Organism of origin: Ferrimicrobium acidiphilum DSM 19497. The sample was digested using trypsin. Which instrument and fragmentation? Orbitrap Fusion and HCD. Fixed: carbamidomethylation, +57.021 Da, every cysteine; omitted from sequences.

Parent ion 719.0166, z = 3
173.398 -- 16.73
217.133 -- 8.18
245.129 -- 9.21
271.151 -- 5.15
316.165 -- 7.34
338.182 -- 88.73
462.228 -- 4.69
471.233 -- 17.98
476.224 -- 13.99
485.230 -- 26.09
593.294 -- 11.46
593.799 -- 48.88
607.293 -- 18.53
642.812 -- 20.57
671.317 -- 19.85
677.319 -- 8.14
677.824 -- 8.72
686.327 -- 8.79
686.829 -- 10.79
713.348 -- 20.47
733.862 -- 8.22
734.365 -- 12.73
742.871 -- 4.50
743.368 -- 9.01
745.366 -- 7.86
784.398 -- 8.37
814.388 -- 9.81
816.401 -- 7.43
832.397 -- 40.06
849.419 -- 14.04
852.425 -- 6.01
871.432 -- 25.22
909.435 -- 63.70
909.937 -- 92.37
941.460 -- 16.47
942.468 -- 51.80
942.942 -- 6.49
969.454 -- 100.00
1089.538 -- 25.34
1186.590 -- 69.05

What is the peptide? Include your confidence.
NRPETFSHPFASLFADYR
How sure: very high, 99%

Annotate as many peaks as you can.
PF-CO internal 217.13 | PF internal 245.13 | b2+ 271.15 | PFA internal 316.17 | y2+ 338.18 | b8-H2O++ 476.22 | b8++ 485.23 | y10++ 593.80 | b10++ 607.29 | b11++ 642.81 | y5+ 671.32 | b12-H2O++ 677.32 | b12-H2O++ iso1 677.82 | b12++ 686.33 | b12++ iso1 686.83 | precursor-NH3+++ 713.35 | b13-H2O++ 733.86 | b13-H2O++ iso1 734.37 | b13++ 742.87 | b6+ 745.37 | y6+ 784.40 | b7-H2O+ 814.39 | b14++ 816.40 | b7+ 832.40 | y7+ 871.43 | b16++ 909.44 | b16++ iso1 909.94 | a8+ 941.46 | y8+ 942.47 | y16++ 942.94 | b8+ 969.45 | y9+ 1089.54 | y10+ 1186.59